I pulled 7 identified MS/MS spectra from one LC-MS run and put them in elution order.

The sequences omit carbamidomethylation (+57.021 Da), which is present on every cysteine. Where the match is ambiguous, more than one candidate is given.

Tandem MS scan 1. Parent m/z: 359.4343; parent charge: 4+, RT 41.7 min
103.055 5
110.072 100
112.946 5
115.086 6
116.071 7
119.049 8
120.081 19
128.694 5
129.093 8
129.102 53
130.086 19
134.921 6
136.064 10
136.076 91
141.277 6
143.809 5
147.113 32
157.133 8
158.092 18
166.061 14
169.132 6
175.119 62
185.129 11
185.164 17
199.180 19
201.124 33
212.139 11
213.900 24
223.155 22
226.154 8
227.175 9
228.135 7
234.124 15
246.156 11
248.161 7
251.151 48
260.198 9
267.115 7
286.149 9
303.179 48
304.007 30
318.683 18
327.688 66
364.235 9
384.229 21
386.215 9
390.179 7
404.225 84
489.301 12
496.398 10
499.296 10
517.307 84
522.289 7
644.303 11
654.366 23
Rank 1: M[+15.9949]KNDYIHITGAR
ID confidence: 99%
Close rivals: -
Elemental formula: C61H99N19O19S | Monoisotopic mass: 1433.7085 Da | Share of listed intensity explained: 62% | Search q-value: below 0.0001 | Measured neutral mass: 1433.708 Da
Fragment assignments: immonium H at 110.072; immonium Y at 136.076; y1-NH3 at 158.092; y1 at 175.119; b2-CH4SO at 212.139; int. IH-CO at 223.155; y2 at 246.156; int. IH at 251.151; y3-NH3 at 286.149; y3 at 303.179; y6-H2O++ at 318.683; y6++ at 327.688; int. IHI at 364.235; y7++ at 384.229; y4-H2O at 386.215; b3 at 390.179; y4 at 404.225; y5-H2O at 499.296; y5 at 517.307; y6 at 654.366

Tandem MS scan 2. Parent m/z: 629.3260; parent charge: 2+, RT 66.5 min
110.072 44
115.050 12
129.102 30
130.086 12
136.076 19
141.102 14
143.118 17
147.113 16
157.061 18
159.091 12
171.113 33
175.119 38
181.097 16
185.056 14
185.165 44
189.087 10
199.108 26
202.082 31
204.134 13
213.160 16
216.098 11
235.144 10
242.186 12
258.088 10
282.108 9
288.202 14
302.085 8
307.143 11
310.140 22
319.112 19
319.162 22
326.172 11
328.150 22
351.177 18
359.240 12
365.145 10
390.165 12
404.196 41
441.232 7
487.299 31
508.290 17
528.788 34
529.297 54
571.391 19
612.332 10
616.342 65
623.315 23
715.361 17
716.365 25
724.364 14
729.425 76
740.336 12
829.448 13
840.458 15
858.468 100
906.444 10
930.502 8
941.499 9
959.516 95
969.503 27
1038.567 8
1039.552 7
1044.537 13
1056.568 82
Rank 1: SNPTEIEQALR
ID confidence: 99%
Close rivals: -
Elemental formula: C52H88N16O20 | Monoisotopic mass: 1256.6361 Da | Share of listed intensity explained: 51% | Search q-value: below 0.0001 | Measured neutral mass: 1256.637 Da
Fragment assignments: int. PT-CO at 171.113; y1 at 175.119; int. PT-H2O at 181.097; b2-NH3 at 185.056; int. PT at 199.108; b2 at 202.082; b3-NH3 at 282.108; y2 at 288.202; int. PTE-H2O at 310.140; int. PTE at 328.150; y3 at 359.240; int. PTEI at 441.232; y4 at 487.299; y9++ at 528.788; y5 at 616.342; y6 at 729.425; y7-H2O at 840.458; y7 at 858.468; y8-H2O at 941.499; y8 at 959.516; y9-H2O at 1038.567; y9-NH3 at 1039.552; y9 at 1056.568

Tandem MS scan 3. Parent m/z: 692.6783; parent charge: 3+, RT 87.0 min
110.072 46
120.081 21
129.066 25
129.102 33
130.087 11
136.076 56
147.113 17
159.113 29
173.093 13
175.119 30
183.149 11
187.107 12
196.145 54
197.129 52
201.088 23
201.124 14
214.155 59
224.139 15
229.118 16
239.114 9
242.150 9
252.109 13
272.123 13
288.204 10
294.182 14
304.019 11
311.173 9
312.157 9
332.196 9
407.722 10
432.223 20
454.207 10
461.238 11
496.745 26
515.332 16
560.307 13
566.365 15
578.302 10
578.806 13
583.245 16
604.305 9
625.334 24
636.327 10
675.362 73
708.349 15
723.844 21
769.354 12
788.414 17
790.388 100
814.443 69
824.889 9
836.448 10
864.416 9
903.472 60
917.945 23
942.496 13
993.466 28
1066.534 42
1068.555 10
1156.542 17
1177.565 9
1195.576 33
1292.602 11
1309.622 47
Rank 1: QISVTTHNEYIDCNLLR
ID confidence: 99%
Close rivals: -
Elemental formula: C88H142N26O30S | Monoisotopic mass: 2075.0106 Da | Share of listed intensity explained: 59% | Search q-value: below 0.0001 | Measured neutral mass: 2075.013 Da
Fragment assignments: immonium H at 110.072; immonium Y at 136.076; int. SV-CO at 159.113; y1 at 175.119; int. SV at 187.107; int. IS at 201.124; a2 at 214.155; b2-H2O at 224.139; int. ID at 229.118; int. TH at 239.114; b2 at 242.150; int. HN at 252.109; y2 at 288.204; b3-H2O at 311.173; b3-NH3 at 312.157; b8-H2O++ at 432.223; int. TTHN at 454.207; b9-H2O++ at 496.745; y4 at 515.332; y5 at 675.362; y11++ at 723.844; y6 at 790.388; y13++ at 824.889; b8-NH3 at 864.416; y7 at 903.472; y15++ at 917.945; b9-NH3 at 993.466; y8 at 1066.534; y9-H2O at 1177.565; y9 at 1195.576; y10-NH3 at 1292.602; y10 at 1309.622

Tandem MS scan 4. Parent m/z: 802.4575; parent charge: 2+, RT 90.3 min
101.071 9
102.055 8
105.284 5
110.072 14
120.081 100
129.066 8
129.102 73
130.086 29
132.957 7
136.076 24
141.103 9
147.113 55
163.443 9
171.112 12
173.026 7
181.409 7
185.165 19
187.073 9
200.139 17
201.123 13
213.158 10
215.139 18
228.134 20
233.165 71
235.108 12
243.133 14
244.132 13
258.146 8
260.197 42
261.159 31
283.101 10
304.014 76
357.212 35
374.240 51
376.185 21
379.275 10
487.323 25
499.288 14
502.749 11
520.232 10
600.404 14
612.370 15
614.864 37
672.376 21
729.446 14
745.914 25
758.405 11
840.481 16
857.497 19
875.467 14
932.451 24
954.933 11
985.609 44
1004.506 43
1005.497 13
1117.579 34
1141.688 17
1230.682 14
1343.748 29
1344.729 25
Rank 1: LFDSGVKQEIINLK
ID confidence: 99%
Close rivals: -
Elemental formula: C73H122N18O22 | Monoisotopic mass: 1602.8981 Da | Share of listed intensity explained: 74% | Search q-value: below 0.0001 | Measured neutral mass: 1602.900 Da
Fragment assignments: immonium Q at 101.071; immonium E at 102.055; immonium F at 120.081; y1-H2O at 129.102; y1-NH3 at 130.086; y1 at 147.113; int. IN-CO at 200.139; int. EI-CO at 215.139; int. IN at 228.134; a2 at 233.165; int. EI at 243.133; y2 at 260.197; b2 at 261.159; y3-NH3 at 357.212; y3 at 374.240; b3 at 376.185; y4 at 487.323; int. KQEI at 499.288; b9++ at 502.749; b5 at 520.232; y5 at 600.404; y11++ at 614.864; y12++ at 672.376; y6 at 729.446; y13++ at 745.914; y7-NH3 at 840.481; y7 at 857.497; b8 at 875.467; y8 at 985.609; b9 at 1004.506; b10 at 1117.579; y10 at 1141.688; b11 at 1230.682; y12 at 1343.748; b12 at 1344.729

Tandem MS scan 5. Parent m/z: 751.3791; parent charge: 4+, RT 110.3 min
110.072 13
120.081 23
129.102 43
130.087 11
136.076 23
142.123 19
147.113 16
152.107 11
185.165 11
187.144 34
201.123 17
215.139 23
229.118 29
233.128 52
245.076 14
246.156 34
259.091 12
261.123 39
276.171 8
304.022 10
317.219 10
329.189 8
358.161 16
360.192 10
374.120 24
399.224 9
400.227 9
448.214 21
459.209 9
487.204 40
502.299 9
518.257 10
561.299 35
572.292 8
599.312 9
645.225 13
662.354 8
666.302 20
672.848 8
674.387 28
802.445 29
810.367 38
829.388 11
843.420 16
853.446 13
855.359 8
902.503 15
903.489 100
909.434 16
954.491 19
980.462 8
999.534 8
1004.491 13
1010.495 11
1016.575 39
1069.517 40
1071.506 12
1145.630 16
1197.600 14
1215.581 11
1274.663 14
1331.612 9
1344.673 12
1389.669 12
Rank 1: LTPYVGINHSSFNDIFKDTTSYNAGLK
ID confidence: 90%
Close rivals: -
Elemental formula: C136H204N34O43 | Monoisotopic mass: 3001.4822 Da | Share of listed intensity explained: 29% | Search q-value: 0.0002 | Measured neutral mass: 3001.487 Da
Fragment assignments: immonium H at 110.072; immonium F at 120.081; y1-H2O at 129.102; y1-NH3 at 130.087; immonium Y at 136.076; y1 at 147.113; a2 at 187.144; b2 at 215.139; y3 at 317.219; int. PYV at 360.192; y5 at 502.299; y11++ at 599.312; y12++ at 672.848; y23+++ at 843.420; y8 at 853.446; y9 at 954.491; y18++ at 1004.491; y10 at 1069.517; y11 at 1197.600; y12 at 1344.673

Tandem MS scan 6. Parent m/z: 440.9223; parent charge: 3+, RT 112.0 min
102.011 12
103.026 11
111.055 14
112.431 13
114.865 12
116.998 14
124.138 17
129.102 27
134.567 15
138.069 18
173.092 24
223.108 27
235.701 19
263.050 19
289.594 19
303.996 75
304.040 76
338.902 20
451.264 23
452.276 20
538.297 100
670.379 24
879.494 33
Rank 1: AEIKDLLSYLR
ID confidence: 90%
Close rivals: -
Elemental formula: C60H101N15O18 | Monoisotopic mass: 1319.7449 Da | Share of listed intensity explained: 32% | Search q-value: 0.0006 | Measured neutral mass: 1319.745 Da
Fragment assignments: a2 at 173.092; y3 at 451.264; y4 at 538.297; b6 at 670.379; y7 at 879.494

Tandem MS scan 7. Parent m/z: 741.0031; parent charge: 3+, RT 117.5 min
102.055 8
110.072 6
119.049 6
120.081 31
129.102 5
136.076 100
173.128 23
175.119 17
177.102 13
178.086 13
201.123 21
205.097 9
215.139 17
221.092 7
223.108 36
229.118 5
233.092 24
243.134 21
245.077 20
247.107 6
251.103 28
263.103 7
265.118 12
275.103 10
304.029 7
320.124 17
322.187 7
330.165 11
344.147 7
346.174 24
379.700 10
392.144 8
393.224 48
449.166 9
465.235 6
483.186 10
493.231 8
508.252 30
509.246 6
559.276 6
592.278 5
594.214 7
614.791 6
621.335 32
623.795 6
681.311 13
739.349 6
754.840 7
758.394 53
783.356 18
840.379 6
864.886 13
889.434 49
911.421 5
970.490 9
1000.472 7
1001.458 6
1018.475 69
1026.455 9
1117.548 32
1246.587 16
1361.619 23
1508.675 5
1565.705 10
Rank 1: YSLEYGFDEVEMHIDAFR
ID confidence: 99%
Close rivals: -
Elemental formula: C101H141N23O32S | Monoisotopic mass: 2219.9834 Da | Share of listed intensity explained: 89% | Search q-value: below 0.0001 | Measured neutral mass: 2219.987 Da
Fragment assignments: immonium E at 102.055; immonium H at 110.072; immonium F at 120.081; immonium Y at 136.076; int. SL-CO at 173.128; y1 at 175.119; int. GF-CO at 177.102; int. SL at 201.123; int. GF at 205.097; int. LE-CO at 215.139; int. YG at 221.092; a2 at 223.108; int. EV at 229.118; b2-H2O at 233.092; int. LE at 243.134; int. DE at 245.077; b2 at 251.103; int. FD at 263.103; int. GFD at 320.124; y2 at 322.187; int. SLE at 330.165; int. DEV at 344.147; b3-H2O at 346.174; y6++ at 379.700; int. FDE at 392.144; y3 at 393.224; int. GFDE at 449.166; a4 at 465.235; int. YGFD at 483.186; b4 at 493.231; y4 at 508.252; y9++ at 559.276; y10-H2O++ at 614.791; y5 at 621.335; y10++ at 623.795; y11++ at 681.311; y12++ at 754.840; y6 at 758.394; y13++ at 783.356; y14++ at 864.886; y7 at 889.434; y8-H2O at 1000.472; y8-NH3 at 1001.458; y8 at 1018.475; y9 at 1117.548; y10 at 1246.587; y11 at 1361.619; y12 at 1508.675; y13 at 1565.705
Likely interfering peptide: DGLKLEANEILDATFMDAQK (3+, m/z 741.37): y5 at 592.278; y6 at 739.349; b9 at 970.490; y9 at 1026.455

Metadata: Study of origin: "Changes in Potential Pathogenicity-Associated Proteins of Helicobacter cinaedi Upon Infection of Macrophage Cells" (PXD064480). Derived from Helicobacter cinaedi CCUG 18818 = ATCC BAA-847. Proteome of Helicobacter cinaedi strain BAA-847 was profiled under standard culture conditions and after 24 h infection of M1-type macrophages derived from donor blood, to find proteins linked to pathogenicity and foam cell formation. Digestion protease: trypsin. The mass spectrometer was Q Exactive HF.